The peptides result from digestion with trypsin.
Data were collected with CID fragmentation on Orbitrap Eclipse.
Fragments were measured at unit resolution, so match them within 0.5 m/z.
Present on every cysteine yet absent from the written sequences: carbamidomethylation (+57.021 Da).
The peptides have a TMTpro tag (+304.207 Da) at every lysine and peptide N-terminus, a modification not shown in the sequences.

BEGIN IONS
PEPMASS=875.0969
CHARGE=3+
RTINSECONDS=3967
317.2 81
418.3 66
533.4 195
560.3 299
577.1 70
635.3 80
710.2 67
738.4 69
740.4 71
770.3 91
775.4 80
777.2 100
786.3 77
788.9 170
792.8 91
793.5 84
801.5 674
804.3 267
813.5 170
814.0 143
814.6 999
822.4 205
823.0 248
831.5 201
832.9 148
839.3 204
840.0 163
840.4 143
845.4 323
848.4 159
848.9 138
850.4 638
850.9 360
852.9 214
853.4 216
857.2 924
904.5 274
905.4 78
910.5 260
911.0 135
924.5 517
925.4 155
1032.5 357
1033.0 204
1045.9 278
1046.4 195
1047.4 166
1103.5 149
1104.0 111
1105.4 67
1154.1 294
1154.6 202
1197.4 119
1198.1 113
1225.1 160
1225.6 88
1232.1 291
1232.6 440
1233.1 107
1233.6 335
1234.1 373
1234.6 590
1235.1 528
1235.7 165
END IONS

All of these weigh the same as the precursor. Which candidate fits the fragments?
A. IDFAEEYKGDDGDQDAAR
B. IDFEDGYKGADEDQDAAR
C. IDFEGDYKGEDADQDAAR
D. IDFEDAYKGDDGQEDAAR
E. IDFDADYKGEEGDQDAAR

B, peptide IDFEDGYKGADEDQDAAR. How many b and y ions does each candidate match? 10 for A, 18 for B, 13 for C, 12 for D and 13 for E.

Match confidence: very strong, 99%
Fragment annotation:
317.2: y3
560.3: y5
804.3: y7
740.4: y11++
822.4: y12++
850.4: y13++
1045.9: y16++
1103.5: y17++
418.3: b1
533.4: b2
924.5: b5
788.9: b8++
853.4: b10++
910.5: b11++
1032.5: b13++
1154.1: b15++
1225.1: b17++
786.3: y7-H2O
925.4: b5 iso1